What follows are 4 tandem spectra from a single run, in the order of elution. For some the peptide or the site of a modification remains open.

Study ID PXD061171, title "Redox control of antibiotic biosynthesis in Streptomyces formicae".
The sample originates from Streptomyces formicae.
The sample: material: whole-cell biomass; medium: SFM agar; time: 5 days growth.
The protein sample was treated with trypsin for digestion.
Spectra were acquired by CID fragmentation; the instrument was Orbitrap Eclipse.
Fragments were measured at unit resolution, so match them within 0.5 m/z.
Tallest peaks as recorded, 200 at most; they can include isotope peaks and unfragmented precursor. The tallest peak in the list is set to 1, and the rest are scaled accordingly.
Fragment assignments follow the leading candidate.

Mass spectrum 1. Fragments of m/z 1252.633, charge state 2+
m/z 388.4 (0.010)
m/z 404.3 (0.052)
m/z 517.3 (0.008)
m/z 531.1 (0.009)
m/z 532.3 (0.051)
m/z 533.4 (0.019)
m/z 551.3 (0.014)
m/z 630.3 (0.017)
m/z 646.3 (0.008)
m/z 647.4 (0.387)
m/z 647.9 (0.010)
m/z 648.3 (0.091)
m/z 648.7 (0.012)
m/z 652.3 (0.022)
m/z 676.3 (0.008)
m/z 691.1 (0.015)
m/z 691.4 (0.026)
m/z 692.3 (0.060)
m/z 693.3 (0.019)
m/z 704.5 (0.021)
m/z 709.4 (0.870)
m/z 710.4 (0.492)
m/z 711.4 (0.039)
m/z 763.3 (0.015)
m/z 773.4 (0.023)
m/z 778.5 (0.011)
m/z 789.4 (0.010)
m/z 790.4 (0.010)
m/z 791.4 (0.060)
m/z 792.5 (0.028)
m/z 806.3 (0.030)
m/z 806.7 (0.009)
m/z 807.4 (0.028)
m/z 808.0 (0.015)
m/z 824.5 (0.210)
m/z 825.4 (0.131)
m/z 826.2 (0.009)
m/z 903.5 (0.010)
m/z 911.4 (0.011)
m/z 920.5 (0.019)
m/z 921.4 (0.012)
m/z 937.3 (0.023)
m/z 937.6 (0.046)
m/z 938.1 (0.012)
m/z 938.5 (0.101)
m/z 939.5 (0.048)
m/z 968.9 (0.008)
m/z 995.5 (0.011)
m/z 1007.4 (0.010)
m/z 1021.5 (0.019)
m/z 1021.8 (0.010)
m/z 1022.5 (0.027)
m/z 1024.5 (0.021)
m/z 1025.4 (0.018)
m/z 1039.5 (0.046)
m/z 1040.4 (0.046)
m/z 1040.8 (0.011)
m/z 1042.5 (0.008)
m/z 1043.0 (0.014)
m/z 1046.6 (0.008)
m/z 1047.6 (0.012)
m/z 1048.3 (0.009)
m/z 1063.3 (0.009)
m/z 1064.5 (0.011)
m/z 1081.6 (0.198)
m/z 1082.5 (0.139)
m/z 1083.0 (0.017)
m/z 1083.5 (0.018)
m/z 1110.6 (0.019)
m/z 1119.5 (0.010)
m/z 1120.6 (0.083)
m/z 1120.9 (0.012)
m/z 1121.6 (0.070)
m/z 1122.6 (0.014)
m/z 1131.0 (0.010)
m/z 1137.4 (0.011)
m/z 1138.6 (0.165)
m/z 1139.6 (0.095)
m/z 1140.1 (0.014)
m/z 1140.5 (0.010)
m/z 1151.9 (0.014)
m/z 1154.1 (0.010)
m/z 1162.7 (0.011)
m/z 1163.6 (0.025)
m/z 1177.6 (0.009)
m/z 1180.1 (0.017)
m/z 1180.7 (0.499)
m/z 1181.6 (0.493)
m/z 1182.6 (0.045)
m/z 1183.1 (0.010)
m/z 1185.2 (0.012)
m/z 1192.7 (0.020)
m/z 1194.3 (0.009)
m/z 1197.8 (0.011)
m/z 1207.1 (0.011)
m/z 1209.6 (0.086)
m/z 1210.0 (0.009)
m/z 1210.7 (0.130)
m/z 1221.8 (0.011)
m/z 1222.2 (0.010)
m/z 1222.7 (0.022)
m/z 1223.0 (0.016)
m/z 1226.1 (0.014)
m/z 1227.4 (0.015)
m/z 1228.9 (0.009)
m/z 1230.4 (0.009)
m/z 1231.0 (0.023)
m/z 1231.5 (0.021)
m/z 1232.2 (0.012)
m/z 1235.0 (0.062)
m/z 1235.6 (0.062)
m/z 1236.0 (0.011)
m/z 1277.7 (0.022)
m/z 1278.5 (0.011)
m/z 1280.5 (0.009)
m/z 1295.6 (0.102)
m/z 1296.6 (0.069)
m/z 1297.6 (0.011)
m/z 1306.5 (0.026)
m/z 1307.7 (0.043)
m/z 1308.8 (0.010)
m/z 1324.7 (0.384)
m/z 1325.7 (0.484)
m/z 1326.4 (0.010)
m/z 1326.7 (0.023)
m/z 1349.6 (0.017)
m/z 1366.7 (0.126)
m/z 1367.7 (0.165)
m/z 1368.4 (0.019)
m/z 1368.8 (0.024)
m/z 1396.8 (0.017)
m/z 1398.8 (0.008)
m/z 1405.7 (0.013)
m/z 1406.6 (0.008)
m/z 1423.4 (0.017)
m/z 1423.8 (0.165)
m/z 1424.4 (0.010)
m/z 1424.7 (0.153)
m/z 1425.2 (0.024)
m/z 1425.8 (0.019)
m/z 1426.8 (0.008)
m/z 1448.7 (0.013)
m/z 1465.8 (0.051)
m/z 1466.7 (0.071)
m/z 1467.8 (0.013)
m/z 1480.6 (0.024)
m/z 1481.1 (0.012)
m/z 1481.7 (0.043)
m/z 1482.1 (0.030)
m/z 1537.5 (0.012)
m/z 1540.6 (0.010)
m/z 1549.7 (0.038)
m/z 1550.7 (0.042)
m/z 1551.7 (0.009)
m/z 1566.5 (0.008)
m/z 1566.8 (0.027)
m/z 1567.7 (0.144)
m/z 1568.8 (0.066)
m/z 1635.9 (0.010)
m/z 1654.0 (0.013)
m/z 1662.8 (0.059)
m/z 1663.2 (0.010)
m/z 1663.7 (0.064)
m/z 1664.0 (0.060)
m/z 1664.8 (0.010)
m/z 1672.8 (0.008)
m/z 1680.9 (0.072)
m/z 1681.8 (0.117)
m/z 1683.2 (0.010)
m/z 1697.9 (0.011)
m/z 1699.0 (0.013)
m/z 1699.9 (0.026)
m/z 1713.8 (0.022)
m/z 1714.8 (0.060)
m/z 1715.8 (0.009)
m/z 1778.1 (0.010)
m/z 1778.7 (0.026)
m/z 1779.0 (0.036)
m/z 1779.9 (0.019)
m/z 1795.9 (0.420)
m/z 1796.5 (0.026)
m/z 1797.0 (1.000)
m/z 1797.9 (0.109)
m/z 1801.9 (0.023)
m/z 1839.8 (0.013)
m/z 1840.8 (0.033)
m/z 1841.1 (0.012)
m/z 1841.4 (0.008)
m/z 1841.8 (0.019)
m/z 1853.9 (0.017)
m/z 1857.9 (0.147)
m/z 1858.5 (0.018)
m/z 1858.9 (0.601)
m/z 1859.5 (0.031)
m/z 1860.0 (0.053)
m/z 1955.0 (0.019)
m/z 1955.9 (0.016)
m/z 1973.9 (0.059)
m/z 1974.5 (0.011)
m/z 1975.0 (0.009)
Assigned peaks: 652.3 y5, 709.4 y6, 824.5 y7, 937.6 y8, 1024.5 y9, 1081.6 y10, 1180.7 y11, 1295.6 y12, 1366.7 y13, 1465.8 y14, 1566.8 y15, 1857.9 y18, 404.3 b1, 532.3 b2, 647.4 b3, 704.5 b4, 791.4 b5, 938.5 b6, 1039.5 b7, 1138.6 b8, 1209.6 b9, 1324.7 b10, 1423.8 b11, 1567.7 b13, 1680.9 b14, 1795.9 b15, 691.4 y6-H2O, 692.3 y6-NH3, 1163.6 y11-NH3, 1277.7 y12-H2O, 1840.8 y18-NH3, 773.4 b5-H2O, 1022.5 b7-NH3, 1120.6 b8-H2O, 1307.7 b10-NH3, 1550.7 b13-NH3, 1662.8 b14-H2O, 1779.0 b15-NH3, 693.3 y6-NH3 isotope, 710.4 y6 isotope, 792.5 b5 isotope, 825.4 y7 isotope, 939.5 b6 isotope, 1082.5 y10 isotope, 1139.6 b8 isotope, 1308.8 b10-NH3 isotope, 1551.7 b13-NH3 isotope, 1568.8 b13 isotope, 1779.9 b15-NH3 isotope
Top hit: [TMTpro]-VQDGSFTVADVGSLN[Deamidated]GTYVNR [0.99]
Modifications: a TMTpro tag on the N-terminus and deamidation on N15; Formula: C102[13C]7H171N27[15N]2O38; Calculated mass: 2503.2515 Da

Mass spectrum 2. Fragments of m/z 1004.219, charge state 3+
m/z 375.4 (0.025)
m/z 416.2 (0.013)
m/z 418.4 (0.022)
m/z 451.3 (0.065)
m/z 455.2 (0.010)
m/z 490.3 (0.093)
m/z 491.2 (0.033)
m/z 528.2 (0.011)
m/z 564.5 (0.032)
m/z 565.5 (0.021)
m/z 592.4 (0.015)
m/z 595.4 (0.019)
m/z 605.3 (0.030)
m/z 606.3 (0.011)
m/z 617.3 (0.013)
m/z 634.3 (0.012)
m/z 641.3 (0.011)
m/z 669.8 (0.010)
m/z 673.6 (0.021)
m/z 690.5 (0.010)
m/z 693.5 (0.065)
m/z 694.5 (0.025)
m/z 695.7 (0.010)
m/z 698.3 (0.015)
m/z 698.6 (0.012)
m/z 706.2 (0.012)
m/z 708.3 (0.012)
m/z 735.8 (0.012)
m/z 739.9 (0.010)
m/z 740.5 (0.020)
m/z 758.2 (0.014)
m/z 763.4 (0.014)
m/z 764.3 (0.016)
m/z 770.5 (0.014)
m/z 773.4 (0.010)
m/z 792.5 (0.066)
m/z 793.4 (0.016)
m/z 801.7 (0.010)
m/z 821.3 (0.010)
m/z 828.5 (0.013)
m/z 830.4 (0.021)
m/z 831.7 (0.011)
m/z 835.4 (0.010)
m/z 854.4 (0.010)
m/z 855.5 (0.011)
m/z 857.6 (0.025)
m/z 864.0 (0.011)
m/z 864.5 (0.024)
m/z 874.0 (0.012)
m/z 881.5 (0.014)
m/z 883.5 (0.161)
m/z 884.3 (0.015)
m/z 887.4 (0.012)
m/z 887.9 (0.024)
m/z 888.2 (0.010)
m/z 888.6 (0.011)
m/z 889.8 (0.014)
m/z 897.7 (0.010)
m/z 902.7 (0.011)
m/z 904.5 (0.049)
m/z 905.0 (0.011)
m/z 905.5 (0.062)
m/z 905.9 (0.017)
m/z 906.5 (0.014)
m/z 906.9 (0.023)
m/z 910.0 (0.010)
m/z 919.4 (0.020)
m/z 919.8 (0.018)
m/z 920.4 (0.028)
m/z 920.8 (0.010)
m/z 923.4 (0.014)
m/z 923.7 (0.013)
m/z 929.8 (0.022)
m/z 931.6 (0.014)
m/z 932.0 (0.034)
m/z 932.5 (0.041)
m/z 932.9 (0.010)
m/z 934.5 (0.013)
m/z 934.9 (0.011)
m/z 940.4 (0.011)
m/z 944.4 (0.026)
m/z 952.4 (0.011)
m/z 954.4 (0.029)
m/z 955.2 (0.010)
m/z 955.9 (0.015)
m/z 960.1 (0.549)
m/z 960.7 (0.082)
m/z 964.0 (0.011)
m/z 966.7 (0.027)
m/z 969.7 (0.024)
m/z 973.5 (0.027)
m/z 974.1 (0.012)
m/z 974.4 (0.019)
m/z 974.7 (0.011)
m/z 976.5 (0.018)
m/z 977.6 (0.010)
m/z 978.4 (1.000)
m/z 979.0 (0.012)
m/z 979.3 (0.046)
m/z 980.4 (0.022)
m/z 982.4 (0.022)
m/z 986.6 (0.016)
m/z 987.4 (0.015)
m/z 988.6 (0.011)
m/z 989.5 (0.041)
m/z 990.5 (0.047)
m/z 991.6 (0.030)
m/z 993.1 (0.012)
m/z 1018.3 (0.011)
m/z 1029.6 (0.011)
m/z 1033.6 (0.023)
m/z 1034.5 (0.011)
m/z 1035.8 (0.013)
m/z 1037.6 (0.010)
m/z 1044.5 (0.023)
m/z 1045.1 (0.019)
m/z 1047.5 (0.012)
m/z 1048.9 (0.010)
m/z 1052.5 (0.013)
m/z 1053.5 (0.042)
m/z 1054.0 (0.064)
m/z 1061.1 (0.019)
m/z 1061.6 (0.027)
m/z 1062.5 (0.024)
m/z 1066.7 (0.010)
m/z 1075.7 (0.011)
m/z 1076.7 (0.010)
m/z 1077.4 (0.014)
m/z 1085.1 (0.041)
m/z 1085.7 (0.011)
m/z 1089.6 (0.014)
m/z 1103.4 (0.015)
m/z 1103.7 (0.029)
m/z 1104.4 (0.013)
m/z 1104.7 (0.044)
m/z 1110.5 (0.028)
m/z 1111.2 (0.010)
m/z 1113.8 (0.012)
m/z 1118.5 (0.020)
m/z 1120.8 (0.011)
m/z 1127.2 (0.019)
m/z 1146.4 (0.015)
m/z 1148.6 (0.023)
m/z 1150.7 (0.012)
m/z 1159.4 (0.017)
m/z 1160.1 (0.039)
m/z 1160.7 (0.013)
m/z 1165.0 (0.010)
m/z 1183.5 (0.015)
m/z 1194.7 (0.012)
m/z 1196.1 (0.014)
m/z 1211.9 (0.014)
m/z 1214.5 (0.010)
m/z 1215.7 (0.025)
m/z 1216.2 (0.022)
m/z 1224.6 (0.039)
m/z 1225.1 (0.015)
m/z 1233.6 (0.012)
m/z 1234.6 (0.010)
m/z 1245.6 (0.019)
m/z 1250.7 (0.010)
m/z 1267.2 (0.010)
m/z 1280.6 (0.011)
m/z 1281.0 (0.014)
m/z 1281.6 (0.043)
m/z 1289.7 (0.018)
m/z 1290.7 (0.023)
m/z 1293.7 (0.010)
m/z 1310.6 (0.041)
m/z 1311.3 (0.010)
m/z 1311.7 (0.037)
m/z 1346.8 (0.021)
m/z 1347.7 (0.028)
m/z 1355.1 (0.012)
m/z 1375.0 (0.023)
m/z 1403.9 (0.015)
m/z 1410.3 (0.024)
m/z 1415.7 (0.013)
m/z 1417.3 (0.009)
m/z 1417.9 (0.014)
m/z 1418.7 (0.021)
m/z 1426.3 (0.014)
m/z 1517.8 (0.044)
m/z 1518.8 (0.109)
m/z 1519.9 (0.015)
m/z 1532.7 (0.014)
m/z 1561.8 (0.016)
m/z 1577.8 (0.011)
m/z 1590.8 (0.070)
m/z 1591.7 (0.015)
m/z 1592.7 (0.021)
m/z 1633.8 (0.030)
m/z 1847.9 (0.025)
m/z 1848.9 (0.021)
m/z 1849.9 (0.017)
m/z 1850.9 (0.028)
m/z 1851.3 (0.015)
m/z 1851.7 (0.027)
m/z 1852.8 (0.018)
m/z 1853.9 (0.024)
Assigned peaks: 451.3 y1, 693.5 y3, 792.5 y4, 905.5 y5, 1061.6 y7, 1148.6 y8, 989.5 y16++, 1033.6 b8, 932.0 b16++, 1053.5 b19++, 694.5 y3 isotope, 793.4 y4 isotope, 1034.5 b8 isotope
Top hit: [TMTpro]-SAEN[Deamidated]GAVVSLIADDNTSGVIVELK[TMTpro] [0.80]

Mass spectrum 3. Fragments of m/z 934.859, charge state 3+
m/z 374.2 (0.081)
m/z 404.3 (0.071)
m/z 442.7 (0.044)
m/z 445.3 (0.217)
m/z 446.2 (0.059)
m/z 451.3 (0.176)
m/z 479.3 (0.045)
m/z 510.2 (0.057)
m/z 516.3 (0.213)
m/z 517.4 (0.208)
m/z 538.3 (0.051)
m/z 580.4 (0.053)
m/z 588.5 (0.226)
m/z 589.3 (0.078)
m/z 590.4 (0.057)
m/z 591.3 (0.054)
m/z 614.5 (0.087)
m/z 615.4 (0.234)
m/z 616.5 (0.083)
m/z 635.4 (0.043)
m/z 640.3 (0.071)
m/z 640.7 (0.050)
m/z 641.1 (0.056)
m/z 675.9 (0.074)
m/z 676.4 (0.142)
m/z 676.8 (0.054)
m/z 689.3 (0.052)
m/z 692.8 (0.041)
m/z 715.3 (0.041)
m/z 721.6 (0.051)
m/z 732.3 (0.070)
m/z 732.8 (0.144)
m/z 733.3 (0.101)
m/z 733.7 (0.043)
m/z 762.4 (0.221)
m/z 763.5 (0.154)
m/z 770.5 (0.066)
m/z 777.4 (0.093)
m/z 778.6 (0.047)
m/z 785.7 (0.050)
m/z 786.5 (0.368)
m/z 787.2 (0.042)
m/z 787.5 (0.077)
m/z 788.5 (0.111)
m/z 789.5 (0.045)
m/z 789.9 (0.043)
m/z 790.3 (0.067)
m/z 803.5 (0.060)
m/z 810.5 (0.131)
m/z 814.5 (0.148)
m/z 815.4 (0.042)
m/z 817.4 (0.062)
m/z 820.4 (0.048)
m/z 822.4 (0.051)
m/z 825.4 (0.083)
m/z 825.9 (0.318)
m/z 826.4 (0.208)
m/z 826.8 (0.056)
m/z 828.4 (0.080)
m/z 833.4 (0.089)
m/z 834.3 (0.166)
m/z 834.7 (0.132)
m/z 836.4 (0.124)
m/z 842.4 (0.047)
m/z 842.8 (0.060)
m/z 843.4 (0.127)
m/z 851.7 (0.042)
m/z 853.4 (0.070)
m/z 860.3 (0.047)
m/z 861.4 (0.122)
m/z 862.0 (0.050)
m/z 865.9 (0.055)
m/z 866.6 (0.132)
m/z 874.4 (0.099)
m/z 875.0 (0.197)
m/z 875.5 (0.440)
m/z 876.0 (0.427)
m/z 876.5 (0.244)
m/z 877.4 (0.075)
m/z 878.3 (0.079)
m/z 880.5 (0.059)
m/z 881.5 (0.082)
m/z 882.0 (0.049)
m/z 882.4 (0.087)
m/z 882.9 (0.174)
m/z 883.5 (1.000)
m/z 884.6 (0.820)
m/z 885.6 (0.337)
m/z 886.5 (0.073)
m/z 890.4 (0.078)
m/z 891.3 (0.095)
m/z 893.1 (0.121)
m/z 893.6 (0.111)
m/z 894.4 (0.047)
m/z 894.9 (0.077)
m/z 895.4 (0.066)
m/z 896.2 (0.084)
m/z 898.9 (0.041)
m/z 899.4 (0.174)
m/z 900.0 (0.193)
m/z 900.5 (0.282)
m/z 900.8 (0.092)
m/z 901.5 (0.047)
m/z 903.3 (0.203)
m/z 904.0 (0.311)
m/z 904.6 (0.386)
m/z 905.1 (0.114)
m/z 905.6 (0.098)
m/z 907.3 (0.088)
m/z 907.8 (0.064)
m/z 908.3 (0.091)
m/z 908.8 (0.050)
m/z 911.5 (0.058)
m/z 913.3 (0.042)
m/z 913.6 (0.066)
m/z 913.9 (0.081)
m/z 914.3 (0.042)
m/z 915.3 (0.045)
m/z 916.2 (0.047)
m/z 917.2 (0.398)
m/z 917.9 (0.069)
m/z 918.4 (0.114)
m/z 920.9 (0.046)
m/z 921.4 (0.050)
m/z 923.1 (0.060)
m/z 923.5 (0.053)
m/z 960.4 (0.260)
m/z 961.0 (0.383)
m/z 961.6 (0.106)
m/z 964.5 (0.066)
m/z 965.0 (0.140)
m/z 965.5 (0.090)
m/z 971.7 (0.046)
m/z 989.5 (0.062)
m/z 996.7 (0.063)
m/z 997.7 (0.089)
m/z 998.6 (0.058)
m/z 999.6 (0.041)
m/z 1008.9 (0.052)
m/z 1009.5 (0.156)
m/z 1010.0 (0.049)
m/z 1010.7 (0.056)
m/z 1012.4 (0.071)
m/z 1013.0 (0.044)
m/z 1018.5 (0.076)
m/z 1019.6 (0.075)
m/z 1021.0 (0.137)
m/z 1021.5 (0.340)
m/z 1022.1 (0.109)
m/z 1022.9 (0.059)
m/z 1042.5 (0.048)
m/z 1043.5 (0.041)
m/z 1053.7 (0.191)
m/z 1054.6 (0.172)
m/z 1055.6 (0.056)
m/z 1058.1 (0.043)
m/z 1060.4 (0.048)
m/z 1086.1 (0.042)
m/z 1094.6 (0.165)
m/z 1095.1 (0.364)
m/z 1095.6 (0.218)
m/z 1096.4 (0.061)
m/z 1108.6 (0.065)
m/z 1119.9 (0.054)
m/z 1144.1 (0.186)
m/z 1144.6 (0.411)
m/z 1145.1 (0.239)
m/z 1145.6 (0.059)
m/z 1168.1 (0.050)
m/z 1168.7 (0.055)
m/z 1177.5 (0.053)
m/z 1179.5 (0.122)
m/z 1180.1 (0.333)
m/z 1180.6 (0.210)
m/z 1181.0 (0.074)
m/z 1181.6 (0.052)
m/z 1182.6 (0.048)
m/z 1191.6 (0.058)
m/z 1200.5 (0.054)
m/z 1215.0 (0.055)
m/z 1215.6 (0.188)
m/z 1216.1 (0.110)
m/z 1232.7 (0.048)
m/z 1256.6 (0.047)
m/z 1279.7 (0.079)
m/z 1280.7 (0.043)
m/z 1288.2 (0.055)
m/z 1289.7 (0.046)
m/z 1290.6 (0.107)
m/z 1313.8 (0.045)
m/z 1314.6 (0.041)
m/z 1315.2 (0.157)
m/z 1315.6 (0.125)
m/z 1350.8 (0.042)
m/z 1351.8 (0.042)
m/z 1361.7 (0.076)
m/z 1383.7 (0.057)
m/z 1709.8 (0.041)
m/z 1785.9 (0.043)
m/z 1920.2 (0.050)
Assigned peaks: 451.3 y1, 614.5 y2, 786.5 y4, 883.5 y5, 996.7 y6, 1053.7 y7, 1021.0 y17++, 762.4 b5, 1180.6 b9, 1279.7 b10, 1350.8 b11, 732.8 b12++, 825.9 b14++, 875.0 b15++, 904.0 b16++, 960.4 b17++, 1095.1 b20++, 881.5 a6, 1280.7 b10 isotope, 1351.8 b11 isotope
Top hit: [TMTpro]-ELTGGFGVDVAIDAVGIPATYK[TMTpro] via the M+1 peak [0.90]
Modifications: a TMTpro tag on the N-terminus and a TMTpro tag on K22; Formula: C116[13C]14H207N25[15N]4O38; Calculated mass: 2800.5508 Da

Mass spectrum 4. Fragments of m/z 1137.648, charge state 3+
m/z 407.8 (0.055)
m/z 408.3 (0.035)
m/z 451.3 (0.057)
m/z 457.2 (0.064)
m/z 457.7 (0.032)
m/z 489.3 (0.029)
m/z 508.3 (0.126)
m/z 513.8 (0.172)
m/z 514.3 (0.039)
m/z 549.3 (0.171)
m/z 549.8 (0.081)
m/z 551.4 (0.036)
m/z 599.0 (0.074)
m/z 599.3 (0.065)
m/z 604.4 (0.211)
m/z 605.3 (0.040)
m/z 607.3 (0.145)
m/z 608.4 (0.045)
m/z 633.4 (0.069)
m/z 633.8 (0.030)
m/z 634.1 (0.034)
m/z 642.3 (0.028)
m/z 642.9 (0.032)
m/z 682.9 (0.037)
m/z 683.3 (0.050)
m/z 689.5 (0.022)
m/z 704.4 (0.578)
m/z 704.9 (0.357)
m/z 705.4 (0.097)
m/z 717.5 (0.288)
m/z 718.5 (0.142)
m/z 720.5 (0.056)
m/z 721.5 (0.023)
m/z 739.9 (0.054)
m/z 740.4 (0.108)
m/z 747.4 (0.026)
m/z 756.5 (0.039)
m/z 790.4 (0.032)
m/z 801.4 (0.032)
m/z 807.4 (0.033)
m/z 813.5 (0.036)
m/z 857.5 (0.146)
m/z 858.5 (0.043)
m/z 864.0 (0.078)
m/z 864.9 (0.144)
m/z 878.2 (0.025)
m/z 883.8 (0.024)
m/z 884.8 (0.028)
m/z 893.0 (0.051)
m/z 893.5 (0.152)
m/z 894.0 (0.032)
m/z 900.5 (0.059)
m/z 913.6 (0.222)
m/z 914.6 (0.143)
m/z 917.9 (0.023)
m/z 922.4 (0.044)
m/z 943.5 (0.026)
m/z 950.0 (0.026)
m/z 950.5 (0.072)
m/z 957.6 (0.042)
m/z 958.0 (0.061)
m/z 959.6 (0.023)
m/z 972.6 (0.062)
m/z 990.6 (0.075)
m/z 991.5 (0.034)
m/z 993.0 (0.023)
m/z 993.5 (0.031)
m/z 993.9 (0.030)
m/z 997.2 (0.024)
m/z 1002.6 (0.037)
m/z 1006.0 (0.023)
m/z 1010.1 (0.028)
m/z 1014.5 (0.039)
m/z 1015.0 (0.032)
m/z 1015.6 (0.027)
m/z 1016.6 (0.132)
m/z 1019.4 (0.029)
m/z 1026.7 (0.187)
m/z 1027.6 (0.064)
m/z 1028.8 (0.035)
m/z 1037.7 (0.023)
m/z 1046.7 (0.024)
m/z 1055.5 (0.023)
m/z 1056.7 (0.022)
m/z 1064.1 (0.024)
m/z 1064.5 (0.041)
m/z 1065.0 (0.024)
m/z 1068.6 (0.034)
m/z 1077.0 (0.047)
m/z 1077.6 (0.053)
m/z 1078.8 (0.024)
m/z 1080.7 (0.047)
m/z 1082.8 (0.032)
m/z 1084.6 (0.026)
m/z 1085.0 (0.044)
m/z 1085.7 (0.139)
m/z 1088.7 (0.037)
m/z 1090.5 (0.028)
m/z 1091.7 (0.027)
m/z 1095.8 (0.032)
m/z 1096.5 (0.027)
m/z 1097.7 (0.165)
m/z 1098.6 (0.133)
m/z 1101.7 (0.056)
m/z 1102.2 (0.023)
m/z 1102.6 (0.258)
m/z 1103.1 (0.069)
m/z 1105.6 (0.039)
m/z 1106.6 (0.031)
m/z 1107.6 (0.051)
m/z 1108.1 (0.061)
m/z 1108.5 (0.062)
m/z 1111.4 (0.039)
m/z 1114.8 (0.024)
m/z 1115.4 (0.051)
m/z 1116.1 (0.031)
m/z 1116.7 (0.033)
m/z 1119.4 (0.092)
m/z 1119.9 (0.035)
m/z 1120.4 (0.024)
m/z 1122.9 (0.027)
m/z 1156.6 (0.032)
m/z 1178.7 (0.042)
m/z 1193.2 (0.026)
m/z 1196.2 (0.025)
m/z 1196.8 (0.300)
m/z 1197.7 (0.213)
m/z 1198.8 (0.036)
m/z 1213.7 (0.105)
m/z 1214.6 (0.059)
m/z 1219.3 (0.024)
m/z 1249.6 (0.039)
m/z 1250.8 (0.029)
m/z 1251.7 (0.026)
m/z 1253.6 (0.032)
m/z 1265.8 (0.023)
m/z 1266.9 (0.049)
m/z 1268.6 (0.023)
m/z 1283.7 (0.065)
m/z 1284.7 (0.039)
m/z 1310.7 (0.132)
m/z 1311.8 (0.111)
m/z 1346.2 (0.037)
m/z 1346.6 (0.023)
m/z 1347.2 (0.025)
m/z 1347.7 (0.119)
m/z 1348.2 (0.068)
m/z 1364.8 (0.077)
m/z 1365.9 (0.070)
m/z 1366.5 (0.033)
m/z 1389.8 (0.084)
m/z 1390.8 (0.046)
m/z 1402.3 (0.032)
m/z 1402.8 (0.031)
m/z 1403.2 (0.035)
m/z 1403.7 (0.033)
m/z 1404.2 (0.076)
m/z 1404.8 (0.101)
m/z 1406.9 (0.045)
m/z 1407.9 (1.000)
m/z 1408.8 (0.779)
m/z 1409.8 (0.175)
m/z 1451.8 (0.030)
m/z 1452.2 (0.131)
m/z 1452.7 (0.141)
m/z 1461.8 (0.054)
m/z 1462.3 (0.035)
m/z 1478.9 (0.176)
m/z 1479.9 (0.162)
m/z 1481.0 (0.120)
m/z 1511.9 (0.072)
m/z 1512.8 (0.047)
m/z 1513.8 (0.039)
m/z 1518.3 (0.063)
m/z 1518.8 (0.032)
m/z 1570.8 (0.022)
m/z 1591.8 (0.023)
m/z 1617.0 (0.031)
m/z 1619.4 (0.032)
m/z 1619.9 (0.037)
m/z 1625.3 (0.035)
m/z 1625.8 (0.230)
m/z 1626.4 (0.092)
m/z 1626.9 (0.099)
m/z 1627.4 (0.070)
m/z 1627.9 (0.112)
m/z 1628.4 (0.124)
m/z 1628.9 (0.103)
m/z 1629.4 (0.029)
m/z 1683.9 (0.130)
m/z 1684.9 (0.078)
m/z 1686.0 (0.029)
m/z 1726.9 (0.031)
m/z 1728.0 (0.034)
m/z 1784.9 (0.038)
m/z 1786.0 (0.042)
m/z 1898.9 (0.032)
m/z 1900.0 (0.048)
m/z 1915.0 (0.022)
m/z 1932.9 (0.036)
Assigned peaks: 451.3 y1, 508.3 y2, 607.3 y3, 720.5 y4, 857.5 y5, 972.6 y6, 1085.7 y7, 1213.7 y9, 1310.7 y10, 1407.9 y11, 704.4 y11++, 1478.9 y12, 1625.8 y13, 1726.9 y14, 1347.7 y24++, 489.3 b2, 604.4 b3, 717.5 b4, 913.6 b6, 1026.7 b7, 1097.7 b8, 549.3 b8++, 1196.8 b9, 1283.7 b10, 1511.9 b12, 1683.9 b14, 1784.9 b15, 893.5 b15++, 1389.8 y11-H2O, 1178.7 b9-H2O, 1265.8 b10-H2O, 1452.2 b26++ or y26-H2O++, 605.3 b3 isotope, 608.4 y3 isotope, 718.5 b4 isotope, 721.5 y4 isotope, 858.5 y5 isotope, 914.6 b6 isotope, 1027.6 b7 isotope, 1098.6 b8 isotope, 1197.7 b9 isotope, 1214.6 y9 isotope, 1284.7 b10 isotope, 1311.8 y10 isotope, 1390.8 y11-H2O isotope, 1408.8 y11 isotope, 1479.9 y12 isotope, 1512.8 b12 isotope, 1684.9 b14 isotope, 1728.0 y14 isotope, 1786.0 b15 isotope
Top hit: [TMTpro]-ALDLPVLAVSVEGDTFAPPGALDHLVGK[TMTpro] via the M+1 peak [0.99]
Modifications: a TMTpro tag on the N-terminus and a TMTpro tag on K28; Formula: C144[13C]14H255N33[15N]4O45; Calculated mass: 3408.9154 Da